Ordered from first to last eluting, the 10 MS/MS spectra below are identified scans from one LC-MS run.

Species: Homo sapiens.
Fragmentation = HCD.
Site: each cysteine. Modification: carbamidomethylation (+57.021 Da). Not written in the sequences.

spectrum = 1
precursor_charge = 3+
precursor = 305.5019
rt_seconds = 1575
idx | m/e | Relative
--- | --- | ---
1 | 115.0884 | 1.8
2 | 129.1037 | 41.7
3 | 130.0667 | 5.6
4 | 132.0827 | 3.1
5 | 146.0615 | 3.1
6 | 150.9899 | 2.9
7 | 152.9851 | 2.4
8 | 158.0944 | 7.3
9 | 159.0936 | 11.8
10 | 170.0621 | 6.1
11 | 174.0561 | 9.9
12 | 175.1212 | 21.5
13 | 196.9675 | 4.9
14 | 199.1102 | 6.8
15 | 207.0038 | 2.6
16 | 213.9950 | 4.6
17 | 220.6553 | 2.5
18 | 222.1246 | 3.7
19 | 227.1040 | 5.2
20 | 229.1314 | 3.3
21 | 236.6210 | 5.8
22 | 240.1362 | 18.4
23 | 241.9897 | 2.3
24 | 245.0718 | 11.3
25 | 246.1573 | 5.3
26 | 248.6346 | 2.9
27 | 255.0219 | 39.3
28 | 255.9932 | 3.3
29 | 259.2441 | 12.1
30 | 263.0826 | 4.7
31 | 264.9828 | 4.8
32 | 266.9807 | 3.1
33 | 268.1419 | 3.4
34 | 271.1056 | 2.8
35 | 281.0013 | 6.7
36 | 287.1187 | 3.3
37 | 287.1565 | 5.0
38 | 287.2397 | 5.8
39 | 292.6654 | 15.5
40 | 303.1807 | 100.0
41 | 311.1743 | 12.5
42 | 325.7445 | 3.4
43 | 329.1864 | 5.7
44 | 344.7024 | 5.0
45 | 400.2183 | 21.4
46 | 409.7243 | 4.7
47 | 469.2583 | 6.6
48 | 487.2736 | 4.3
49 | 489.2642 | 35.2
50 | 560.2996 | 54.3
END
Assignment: PEKAWGAR, probability 99%
Peak identities:
- 158.0944: y1-NH3
- 159.0936: imm. W
- 175.1212: y1
- 199.1102: a2
- 227.1040: b2
- 229.1314: y2-NH3
- 236.6210: y4-NH3++
- 246.1573: y2
- 303.1807: y3
- 311.1743: internal EKA-H2O
- 329.1864: internal EKA
- 344.7024: y6++
- 400.2183: y7-H2O++
- 489.2642: y4
- 560.2996: y5

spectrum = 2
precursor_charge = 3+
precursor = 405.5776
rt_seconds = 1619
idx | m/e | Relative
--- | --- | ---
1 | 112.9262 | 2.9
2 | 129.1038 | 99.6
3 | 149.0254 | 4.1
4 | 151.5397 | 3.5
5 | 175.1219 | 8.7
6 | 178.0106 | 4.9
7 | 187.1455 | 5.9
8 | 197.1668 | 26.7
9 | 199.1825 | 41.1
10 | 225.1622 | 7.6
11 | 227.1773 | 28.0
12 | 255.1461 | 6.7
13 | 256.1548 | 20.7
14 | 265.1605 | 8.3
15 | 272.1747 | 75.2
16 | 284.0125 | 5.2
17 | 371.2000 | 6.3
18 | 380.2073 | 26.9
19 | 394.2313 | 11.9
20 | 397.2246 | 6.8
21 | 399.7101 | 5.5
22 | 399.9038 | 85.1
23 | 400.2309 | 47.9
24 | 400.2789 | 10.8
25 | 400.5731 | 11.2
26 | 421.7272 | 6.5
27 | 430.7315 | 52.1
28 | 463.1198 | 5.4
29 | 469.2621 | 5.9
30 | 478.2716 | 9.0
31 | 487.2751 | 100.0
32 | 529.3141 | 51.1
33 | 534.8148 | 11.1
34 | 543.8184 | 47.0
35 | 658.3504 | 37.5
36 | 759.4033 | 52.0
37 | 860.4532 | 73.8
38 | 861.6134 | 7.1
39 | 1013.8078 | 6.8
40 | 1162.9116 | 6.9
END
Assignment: KLLTTEEKPR, probability 99%
Peak identities:
- 175.1219: y1
- 199.1825: internal LL-CO
- 225.1622: b2-NH3
- 227.1773: internal LL
- 255.1461: y2-NH3
- 256.1548: y4-H2O++
- 265.1605: y4++
- 272.1747: y2
- 371.2000: y6-H2O++
- 380.2073: y6++
- 399.9038: p-NH3+++
- 421.7272: y7-H2O++
- 430.7315: y7++
- 478.2716: y8-H2O++
- 487.2751: y8++
- 529.3141: y4
- 534.8148: y9-H2O++
- 543.8184: y9++
- 658.3504: y5
- 759.4033: y6
- 860.4532: y7

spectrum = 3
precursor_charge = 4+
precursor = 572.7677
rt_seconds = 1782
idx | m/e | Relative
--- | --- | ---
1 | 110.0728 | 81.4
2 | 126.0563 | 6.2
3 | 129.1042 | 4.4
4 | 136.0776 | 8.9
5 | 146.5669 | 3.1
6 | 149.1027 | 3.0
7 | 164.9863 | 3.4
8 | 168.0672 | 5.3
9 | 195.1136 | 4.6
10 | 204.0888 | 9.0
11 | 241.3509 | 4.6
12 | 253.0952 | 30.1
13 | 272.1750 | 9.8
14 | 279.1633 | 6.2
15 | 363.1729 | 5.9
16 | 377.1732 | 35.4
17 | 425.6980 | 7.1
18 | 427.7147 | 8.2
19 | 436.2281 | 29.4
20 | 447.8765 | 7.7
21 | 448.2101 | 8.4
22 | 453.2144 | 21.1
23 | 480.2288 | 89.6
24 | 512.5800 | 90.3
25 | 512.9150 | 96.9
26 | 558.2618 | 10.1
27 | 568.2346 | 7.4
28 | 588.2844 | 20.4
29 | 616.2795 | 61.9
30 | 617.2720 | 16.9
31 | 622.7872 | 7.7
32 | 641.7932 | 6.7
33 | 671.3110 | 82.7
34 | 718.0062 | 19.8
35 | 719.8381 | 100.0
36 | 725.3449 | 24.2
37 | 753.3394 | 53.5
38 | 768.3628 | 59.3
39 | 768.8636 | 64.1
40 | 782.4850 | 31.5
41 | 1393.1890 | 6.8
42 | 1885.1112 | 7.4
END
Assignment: HDSLYHPPPEEDQGEERPR, probability 99%
Peak identities:
- 110.0728: imm. H
- 136.0776: imm. Y
- 195.1136: internal PP
- 253.0952: b2
- 272.1750: y2
- 279.1633: y4++
- 377.1732: b6++
- 425.6980: b7++
- 427.7147: y7-NH3++
- 436.2281: y7++
- 447.8765: y11+++
- 448.2101: y11+++ M+1
- 453.2144: b4
- 480.2288: y12+++
- 512.5800: y13+++
- 512.9150: y13+++ M+1
- 558.2618: y9++
- 568.2346: internal PPEED
- 588.2844: a5
- 616.2795: b5
- 622.7872: y10++
- 671.3110: y11++
- 719.8381: y12++
- 725.3449: a6
- 753.3394: b6
- 768.3628: y13++
- 768.8636: y13++ M+1

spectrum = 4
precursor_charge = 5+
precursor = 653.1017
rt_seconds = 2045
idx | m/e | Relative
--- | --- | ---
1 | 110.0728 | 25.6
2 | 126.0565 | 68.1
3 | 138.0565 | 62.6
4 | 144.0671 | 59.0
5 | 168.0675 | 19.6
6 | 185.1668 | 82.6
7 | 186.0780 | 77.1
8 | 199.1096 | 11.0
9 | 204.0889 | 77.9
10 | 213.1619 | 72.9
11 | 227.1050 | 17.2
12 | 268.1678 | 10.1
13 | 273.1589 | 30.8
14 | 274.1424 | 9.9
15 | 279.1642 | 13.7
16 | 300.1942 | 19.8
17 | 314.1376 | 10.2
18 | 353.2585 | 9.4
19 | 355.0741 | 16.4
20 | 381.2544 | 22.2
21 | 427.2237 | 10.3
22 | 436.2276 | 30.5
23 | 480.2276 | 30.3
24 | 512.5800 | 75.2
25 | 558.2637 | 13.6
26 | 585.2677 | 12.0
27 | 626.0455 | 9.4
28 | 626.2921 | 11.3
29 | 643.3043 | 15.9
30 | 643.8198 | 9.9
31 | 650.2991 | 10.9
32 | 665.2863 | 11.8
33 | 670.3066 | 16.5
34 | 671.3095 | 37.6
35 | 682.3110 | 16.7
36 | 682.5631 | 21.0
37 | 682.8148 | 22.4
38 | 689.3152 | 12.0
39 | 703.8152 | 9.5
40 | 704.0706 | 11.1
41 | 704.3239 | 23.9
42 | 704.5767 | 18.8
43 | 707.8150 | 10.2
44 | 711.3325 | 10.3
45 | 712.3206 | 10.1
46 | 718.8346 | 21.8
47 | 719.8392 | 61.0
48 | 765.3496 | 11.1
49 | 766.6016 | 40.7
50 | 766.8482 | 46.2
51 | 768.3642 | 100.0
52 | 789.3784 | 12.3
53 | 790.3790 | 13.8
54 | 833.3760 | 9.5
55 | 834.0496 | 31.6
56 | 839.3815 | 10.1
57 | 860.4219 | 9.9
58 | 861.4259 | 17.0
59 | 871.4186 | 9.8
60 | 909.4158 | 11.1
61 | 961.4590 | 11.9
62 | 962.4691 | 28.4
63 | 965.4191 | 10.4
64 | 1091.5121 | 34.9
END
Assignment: [Acetyl]-GHVLSPEPDHDSLYHPPPEEDQGEERPR, probability 90%
Peak identities:
- 110.0728: imm. H
- 279.1642: y4++
- 300.1942: internal VLS
- 314.1376: internal SPE
- 427.2237: y7-H2O++
- 436.2276: y7++
- 480.2276: y12+++
- 512.5800: y13+++
- 558.2637: y9++
- 665.2863: internal PPPEED
- 671.3095: y11++
- 711.3325: y12-NH3++
- 719.8392: y12++
- 768.3642: y13++
- 834.0496: y21+++
- 909.4158: y23+++

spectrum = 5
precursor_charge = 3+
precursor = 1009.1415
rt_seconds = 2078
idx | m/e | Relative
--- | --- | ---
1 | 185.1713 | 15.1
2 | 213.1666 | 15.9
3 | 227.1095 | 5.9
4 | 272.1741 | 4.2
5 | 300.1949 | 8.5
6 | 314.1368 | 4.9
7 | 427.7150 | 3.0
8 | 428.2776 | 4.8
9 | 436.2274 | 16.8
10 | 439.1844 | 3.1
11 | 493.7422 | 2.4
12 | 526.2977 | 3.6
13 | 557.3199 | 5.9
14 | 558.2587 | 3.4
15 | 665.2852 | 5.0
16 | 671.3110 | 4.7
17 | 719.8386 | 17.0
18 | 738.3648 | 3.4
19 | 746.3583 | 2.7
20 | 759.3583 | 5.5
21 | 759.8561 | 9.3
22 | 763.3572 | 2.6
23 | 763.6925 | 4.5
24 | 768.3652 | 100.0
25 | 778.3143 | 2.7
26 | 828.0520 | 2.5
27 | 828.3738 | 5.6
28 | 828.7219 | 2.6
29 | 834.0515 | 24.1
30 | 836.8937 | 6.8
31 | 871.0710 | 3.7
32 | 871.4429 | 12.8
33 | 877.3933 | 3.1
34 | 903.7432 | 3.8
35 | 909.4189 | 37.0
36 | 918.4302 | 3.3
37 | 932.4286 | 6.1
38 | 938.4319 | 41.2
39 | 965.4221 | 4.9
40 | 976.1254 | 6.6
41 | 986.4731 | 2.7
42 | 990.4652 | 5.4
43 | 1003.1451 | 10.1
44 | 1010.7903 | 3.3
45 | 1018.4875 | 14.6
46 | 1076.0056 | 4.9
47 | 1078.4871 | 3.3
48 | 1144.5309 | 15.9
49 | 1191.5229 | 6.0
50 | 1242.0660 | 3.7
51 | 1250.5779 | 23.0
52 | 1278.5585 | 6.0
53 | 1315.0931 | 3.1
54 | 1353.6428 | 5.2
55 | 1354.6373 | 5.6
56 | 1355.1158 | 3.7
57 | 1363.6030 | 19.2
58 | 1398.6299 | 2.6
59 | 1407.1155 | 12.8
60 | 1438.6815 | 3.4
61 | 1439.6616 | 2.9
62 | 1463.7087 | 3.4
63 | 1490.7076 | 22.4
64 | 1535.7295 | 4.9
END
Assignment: VLSPEPDHDSLYHPPPEEDQGEERPR, probability 99%
Peak identities:
- 272.1741: y2
- 300.1949: b3
- 314.1368: internal SPE
- 427.7150: y7-NH3++
- 428.2776: y3
- 436.2274: y7++
- 439.1844: internal PEPD
- 493.7422: y8++
- 526.2977: b5
- 557.3199: y4
- 558.2587: y9++
- 665.2852: internal PPPEED
- 671.3110: y11++
- 719.8386: y12++
- 759.3583: y13-H2O++
- 759.8561: y13-NH3++
- 768.3652: y13++
- 828.3738: y14-NH3++
- 836.8937: y14++
- 871.4429: y7
- 909.4189: y15-H2O++
- 918.4302: y15++
- 938.4319: y24+++
- 976.1254: y25+++
- 986.4731: y8
- 990.4652: b9
- 1003.1451: p-H2O+++
- 1018.4875: y17++
- 1076.0056: y18++
- 1144.5309: y19++
- 1242.0660: y21-NH3++
- 1250.5779: y21++
- 1315.0931: y22++
- 1353.6428: b12
- 1354.6373: b12 M+1
- 1355.1158: y23-NH3++
- 1398.6299: y24-NH3++
- 1438.6815: y12
- 1490.7076: b13
- 1535.7295: y13

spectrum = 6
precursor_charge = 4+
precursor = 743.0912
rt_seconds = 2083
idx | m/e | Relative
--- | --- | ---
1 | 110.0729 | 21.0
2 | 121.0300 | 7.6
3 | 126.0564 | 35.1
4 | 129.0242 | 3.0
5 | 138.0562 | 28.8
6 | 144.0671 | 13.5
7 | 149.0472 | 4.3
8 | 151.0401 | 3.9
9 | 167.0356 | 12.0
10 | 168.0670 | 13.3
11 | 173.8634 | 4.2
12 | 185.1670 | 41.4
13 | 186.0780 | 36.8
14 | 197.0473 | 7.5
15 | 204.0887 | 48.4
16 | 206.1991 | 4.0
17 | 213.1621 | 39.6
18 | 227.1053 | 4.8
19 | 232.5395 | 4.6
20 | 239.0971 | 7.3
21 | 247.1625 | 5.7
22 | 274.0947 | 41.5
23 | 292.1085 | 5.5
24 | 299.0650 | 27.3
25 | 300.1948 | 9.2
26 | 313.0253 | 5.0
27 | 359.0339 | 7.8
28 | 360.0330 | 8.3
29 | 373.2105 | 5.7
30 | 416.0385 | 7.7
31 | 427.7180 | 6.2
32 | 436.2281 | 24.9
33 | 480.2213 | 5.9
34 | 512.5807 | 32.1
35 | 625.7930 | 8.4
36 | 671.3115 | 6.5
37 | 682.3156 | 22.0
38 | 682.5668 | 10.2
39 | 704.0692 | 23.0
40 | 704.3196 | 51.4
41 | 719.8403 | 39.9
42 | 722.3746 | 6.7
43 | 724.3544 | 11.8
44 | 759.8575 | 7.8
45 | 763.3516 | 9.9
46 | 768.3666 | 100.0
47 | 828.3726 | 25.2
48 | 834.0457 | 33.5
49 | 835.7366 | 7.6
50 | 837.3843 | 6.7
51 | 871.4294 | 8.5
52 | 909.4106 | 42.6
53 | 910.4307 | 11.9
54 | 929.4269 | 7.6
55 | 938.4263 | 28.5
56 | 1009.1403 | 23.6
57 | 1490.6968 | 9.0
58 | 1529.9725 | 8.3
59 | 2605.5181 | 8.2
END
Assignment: [Carbamyl]-LSPEPDHDSLYHPPPEEDQGEERPR, probability 90%
Peak identities:
- 110.0729: imm. H
- 427.7180: y7-NH3++
- 436.2281: y7++
- 480.2213: y12+++
- 512.5807: y13+++
- 671.3115: y11++
- 682.3156: b6
- 704.0692: y24++++
- 704.3196: y24++++ M+1
- 719.8403: y12++
- 759.8575: y13-NH3++
- 763.3516: y19+++
- 768.3666: y13++
- 828.3726: y14-NH3++
- 834.0457: y21+++
- 871.4294: y7
- 909.4106: y23+++
- 938.4263: y24+++

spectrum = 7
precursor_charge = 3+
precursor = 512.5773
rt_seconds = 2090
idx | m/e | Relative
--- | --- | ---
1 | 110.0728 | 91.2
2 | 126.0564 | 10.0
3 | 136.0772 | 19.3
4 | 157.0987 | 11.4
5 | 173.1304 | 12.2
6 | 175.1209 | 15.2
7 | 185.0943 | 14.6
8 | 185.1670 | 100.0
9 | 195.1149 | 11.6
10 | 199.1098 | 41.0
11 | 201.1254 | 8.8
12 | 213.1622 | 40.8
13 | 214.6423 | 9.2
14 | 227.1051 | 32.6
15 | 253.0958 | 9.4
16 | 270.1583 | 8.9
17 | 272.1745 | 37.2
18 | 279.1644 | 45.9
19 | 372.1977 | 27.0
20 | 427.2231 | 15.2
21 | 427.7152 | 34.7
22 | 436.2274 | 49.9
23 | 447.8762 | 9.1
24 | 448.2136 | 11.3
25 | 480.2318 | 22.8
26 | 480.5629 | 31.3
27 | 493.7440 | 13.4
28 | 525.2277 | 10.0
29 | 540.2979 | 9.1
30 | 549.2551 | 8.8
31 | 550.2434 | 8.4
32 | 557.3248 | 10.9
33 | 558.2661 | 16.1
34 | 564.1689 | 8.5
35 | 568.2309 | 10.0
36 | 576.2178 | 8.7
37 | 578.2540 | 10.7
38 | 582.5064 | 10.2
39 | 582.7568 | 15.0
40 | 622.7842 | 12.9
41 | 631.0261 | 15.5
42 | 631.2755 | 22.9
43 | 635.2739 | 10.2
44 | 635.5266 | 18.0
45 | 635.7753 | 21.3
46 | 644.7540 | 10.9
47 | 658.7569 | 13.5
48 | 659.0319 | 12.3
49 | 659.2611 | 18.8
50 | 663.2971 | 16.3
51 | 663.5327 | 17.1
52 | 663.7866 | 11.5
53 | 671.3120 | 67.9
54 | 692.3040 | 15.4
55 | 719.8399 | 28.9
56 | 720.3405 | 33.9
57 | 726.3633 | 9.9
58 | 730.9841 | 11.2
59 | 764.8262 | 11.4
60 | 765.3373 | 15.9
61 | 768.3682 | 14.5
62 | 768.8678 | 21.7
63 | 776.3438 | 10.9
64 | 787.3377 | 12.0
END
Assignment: PPPEEDQGEERPR, probability 99%
Peak identities:
- 175.1209: y1
- 195.1149: b2
- 214.6423: y3++
- 270.1583: y4-H2O++
- 272.1745: y2
- 279.1644: y4++
- 372.1977: y6++
- 427.2231: y7-H2O++
- 427.7152: y7-NH3++
- 436.2274: y7++
- 447.8762: y11+++
- 448.2136: y11+++ M+1
- 480.2318: y12+++
- 480.5629: y12+++ M+1
- 493.7440: y8++
- 540.2979: y4-NH3
- 549.2551: y9-H2O++
- 557.3248: y4
- 558.2661: y9++
- 568.2309: internal PPEED
- 622.7842: y10++
- 671.3120: y11++
- 719.8399: y12++
- 720.3405: y12++ M+1
- 726.3633: y6-NH3
- 768.3682: p++
- 768.8678: p++ M+1

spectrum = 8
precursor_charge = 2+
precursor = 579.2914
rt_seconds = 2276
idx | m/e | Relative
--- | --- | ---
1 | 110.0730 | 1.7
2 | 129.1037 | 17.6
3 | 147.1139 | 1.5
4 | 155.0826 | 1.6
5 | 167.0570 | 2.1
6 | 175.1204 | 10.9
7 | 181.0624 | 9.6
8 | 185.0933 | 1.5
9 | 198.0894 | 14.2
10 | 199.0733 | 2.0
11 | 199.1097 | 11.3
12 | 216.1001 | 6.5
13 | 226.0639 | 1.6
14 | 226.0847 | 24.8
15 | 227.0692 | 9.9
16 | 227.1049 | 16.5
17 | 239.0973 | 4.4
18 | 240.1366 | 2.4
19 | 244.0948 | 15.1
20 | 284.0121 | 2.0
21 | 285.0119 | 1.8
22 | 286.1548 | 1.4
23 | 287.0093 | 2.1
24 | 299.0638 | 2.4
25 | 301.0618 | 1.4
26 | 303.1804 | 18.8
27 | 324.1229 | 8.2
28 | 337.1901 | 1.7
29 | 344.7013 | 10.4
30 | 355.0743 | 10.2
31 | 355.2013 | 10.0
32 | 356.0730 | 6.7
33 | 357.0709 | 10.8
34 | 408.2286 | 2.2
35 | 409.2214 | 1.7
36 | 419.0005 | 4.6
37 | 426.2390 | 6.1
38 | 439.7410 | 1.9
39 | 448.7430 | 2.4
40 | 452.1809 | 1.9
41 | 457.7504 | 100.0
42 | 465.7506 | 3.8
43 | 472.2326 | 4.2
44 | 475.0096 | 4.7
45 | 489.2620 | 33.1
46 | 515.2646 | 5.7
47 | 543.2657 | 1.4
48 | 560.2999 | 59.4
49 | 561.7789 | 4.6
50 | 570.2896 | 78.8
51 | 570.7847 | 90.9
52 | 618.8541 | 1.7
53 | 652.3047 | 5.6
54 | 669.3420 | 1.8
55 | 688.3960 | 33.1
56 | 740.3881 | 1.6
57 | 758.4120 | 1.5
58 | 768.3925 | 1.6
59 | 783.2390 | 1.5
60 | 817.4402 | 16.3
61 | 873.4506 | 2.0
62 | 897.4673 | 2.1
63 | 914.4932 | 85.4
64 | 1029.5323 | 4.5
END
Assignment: QDPEKAWGAR, probability 99%
Peak identities:
- 175.1204: y1
- 199.1097: internal PE-CO
- 216.1001: a2
- 226.0847: b2-H2O
- 227.0692: b2-NH3
- 227.1049: internal PE
- 244.0948: b2
- 286.1548: y3-NH3
- 303.1804: y3
- 324.1229: b3-NH3
- 337.1901: internal PEK-H2O
- 344.7013: y6++
- 355.2013: internal PEK
- 409.2214: y7++
- 426.2390: internal PEKA
- 448.7430: y8-H2O++
- 452.1809: b4-H2O
- 457.7504: y8++
- 472.2326: y4-NH3
- 489.2620: y4
- 515.2646: y9++
- 560.2999: y5
- 570.2896: p-H2O++
- 570.7847: p-NH3++
- 652.3047: b6-NH3
- 669.3420: internal PEKAWG
- 688.3960: y6
- 817.4402: y7
- 897.4673: y8-NH3
- 914.4932: y8

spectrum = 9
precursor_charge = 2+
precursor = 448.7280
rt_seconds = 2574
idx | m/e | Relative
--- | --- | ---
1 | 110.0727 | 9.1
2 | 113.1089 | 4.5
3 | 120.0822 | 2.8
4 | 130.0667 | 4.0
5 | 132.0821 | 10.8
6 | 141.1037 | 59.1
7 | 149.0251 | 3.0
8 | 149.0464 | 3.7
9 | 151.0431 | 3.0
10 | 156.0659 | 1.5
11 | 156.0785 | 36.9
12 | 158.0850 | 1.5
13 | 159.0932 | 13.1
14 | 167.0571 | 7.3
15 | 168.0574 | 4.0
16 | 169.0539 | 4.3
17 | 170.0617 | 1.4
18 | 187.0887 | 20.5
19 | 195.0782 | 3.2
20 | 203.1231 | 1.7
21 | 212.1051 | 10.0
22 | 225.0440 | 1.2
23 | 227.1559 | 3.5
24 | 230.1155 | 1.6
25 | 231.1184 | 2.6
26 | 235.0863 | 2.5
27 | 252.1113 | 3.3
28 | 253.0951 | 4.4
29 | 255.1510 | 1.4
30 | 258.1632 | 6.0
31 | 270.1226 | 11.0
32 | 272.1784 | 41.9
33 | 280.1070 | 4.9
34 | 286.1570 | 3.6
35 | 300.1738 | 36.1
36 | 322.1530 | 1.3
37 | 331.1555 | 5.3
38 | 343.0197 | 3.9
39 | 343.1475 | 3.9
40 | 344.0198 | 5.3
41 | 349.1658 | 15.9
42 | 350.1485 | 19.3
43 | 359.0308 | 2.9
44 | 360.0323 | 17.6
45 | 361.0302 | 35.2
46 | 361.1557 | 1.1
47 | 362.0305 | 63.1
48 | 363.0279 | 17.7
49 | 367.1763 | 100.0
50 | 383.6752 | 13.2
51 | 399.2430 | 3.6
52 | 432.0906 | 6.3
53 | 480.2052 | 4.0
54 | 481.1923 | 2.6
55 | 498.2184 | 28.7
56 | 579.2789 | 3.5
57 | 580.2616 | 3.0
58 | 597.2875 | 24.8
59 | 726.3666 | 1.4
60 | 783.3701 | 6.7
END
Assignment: LWVMPNH, probability 99%
Peak identities:
- 110.0727: imm. H
- 156.0785: y1
- 159.0932: imm. W
- 203.1231: internal VM-CO
- 212.1051: internal PN
- 231.1184: internal VM
- 252.1113: y2-H2O
- 253.0951: y2-NH3
- 258.1632: internal WV-CO
- 270.1226: y2
- 272.1784: a2
- 286.1570: internal WV
- 300.1738: b2
- 343.1475: internal MPN
- 349.1658: y3-H2O
- 350.1485: y3-NH3
- 367.1763: y3
- 383.6752: y6-NH3++
- 399.2430: b3
- 480.2052: y4-H2O
- 481.1923: y4-NH3
- 498.2184: y4
- 580.2616: y5-NH3
- 597.2875: y5
- 783.3701: y6

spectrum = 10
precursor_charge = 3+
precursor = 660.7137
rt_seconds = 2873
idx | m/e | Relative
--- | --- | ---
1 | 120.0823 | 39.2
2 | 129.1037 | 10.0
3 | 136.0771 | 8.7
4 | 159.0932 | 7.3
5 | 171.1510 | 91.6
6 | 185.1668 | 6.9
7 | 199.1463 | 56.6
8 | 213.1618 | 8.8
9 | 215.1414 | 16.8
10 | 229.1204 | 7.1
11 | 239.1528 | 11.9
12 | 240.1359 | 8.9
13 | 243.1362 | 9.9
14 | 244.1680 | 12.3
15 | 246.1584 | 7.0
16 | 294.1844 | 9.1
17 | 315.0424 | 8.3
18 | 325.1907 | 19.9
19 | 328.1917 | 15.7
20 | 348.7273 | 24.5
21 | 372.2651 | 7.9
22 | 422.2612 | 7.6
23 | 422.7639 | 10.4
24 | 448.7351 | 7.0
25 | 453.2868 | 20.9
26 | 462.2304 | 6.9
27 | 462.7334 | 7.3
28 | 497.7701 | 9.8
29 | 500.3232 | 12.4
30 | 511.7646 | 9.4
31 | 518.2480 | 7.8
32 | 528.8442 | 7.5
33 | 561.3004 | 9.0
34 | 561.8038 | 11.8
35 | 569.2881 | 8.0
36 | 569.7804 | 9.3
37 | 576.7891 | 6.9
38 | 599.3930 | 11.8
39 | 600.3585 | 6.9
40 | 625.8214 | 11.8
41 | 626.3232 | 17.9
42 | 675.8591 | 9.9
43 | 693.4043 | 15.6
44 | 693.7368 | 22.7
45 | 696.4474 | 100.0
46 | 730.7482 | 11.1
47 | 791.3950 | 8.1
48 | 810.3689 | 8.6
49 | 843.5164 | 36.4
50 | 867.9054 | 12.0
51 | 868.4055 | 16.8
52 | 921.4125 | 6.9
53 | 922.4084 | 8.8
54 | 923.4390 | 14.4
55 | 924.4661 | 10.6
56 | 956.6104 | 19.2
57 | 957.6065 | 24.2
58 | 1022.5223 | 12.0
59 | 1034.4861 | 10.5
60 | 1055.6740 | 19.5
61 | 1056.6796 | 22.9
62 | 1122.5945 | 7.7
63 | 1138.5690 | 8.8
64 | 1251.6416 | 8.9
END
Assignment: PEKDDQLVVLFPVQKPK, probability 99%
Peak identities:
- 120.0823: imm. F
- 129.1037: y1-H2O
- 244.1680: y2
- 325.1907: internal PVQ
- 348.7273: y6++
- 372.2651: y3
- 422.2612: y7++
- 453.2868: internal PVQK
- 500.3232: y4
- 599.3930: y5
- 696.4474: y6
- 843.5164: y7
- 956.6104: y8
- 1055.6740: y9
- 1056.6796: y9 M+1